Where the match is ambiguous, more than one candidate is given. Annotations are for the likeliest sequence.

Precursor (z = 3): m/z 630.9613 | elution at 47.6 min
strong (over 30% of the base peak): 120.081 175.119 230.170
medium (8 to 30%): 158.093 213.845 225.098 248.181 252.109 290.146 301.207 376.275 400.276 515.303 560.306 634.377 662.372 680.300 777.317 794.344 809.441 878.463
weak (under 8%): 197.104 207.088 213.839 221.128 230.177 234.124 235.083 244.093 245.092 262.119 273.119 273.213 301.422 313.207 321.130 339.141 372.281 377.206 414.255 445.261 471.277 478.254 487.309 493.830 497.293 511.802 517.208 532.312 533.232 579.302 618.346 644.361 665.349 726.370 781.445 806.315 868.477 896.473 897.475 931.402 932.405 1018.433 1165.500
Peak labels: 175.119: y1, 290.146: y2, 533.232: y4, 680.300: y5, 794.344: y6, 931.402: y7, 1018.433: y8, 1165.500: y9, 377.206: b1, 478.254: b2, 579.302: b3, 726.370: b4, 158.093: y1-NH3, 273.119: y2-NH3, 777.317: y6-NH3, 414.255: b2-CH4SO, 515.303: b3-CH4SO, 662.372: b4-CH4SO, 809.441: b5-CH4SO, 896.473: b6-CH4SO, 321.130: int SHN-H2O, 339.141: int SHN, 120.081: imm F, 230.170: cleaved tag
Candidates, best first:
- (+229.16)-M(+15.99)TTFFSHNFNEDR [99%]
Mods: a TMT 6/10/11-plex tag on the N-terminus and oxidation on M1; Share of listed intensity explained: 57%; Backbone bonds with an ion: 11 of 12; Organism: Mus musculus; Precursor neutral mass: 1889.862 Da; Stretches of unproven order: N10-E11

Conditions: The sample analysed here came from Mus musculus. Sample conditions: run type: fraction series; material: hippocampus; time: 12 months of age; extract: RIPA-insoluble fraction (8 M urea, 2% SDS); tmt mix: wild type and N40K transgenic; fraction: 25. Enzyme: trypsin. Spectra were acquired by HCD fragmentation; the instrument was Q Exactive HF.